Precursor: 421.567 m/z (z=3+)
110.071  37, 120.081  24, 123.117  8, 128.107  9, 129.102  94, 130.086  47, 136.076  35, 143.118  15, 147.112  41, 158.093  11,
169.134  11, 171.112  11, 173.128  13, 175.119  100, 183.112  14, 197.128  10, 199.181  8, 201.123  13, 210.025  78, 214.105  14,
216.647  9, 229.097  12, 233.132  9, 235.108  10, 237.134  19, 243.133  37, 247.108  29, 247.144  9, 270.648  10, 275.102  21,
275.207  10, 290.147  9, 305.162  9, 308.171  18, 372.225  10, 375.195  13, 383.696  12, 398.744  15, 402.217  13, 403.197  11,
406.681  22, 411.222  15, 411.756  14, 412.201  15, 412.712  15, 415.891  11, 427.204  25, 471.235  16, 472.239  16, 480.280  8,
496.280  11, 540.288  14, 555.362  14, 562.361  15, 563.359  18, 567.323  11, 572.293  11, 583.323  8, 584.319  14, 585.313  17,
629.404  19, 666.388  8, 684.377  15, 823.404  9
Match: no confident match

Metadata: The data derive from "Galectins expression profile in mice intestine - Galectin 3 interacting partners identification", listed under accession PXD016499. Taxon: Mus musculus. Experimental condition: strain: C57BL/6; material: jejunum enterocytes. Proteins were digested with trypsin. The data were collected using HCD fragmentation.